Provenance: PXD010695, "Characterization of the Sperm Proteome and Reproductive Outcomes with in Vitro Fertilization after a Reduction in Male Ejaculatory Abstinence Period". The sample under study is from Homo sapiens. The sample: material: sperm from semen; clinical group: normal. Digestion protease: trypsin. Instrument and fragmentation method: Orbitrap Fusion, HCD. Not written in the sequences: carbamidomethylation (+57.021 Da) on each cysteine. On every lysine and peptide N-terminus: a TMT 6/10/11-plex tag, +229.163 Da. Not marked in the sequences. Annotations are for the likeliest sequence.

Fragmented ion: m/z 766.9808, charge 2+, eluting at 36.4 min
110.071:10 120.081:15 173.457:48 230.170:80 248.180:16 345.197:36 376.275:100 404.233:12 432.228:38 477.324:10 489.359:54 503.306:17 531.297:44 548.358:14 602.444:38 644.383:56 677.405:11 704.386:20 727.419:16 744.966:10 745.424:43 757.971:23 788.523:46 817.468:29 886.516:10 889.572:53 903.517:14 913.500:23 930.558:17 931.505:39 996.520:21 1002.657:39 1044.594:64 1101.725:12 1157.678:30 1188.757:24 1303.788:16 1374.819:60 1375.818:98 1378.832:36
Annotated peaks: 230.170 = cleaved tag | 345.197 = b1 | 376.275 = y1 | 404.233 = a2 | 432.228 = b2 | 489.359 = y2 | 503.306 = a3 | 531.297 = b3 | 602.444 = y3 | 644.383 = b4 | 727.419 = b5-H2O | 745.424 = b5 | 757.971 = precursor-H2O^2 | 788.523 = y4 | 889.572 = y5 | 903.517 = a6 | 913.500 = b6-H2O | 931.505 = b6 | 1002.657 = y6 | 1044.594 = b7 | 1101.725 = y7 | 1157.678 = b8 | 1188.757 = y8
Hits:
* DSVLTWLLK, probability 99%
Elemental formula: C67[13C]8H123N13[15N]2O18
Share of listed intensity explained: 67%